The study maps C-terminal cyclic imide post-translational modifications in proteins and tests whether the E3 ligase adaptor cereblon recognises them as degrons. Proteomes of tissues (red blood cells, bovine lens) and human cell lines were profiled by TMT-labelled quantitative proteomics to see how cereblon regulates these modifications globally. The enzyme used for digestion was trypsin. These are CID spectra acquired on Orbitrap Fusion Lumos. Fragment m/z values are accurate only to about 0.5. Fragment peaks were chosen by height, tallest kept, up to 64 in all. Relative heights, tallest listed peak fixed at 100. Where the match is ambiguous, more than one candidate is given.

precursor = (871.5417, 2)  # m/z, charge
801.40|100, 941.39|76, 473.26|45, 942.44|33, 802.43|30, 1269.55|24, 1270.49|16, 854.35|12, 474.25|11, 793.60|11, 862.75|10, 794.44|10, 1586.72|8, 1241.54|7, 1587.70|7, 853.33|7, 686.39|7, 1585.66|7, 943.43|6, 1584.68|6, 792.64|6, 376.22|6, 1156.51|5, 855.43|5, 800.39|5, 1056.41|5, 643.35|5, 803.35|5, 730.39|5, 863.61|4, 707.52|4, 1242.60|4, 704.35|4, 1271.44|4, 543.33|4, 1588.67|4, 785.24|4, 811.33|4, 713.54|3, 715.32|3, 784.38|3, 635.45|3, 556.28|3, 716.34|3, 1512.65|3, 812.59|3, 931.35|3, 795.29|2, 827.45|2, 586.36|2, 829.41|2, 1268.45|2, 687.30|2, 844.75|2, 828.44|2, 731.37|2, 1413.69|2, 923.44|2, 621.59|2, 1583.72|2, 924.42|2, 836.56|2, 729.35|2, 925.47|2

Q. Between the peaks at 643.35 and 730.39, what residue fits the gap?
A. The residue matching the gap of 87.04 is serine (S), residue mass 87.03.

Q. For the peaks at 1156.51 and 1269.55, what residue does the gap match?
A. The two peaks differ by 113.04; this matches leucine or isoleucine (L/I), residue mass 113.08.

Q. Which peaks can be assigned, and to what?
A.
y1 +K(tmt)	376.22
y2 +P	473.26
y3 +L	586.36
y4 +G	643.35
y5 +S	730.39
y7 +PN	941.39
y8 +D	1056.41
y9 +K(tmt)	1413.69
y9++	707.52
b2 +(tmt)-VK(tmt)	686.39
b3 +D	801.40
b7	1156.51
b8 +L	1269.55
y6-NH3	827.45
y7-H2O	923.44
b3-NH3	784.38
precursor-H2O++	862.75
y2 isotope	474.25
b2 isotope	687.30
y5 isotope	731.37
b3 isotope	802.43
y7 isotope	942.44
b8 isotope	1270.49

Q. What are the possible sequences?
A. (tmt)-VK(tmt)DPNSGLPK(tmt)
Confidence: 0.99
Lower-ranked matches: none close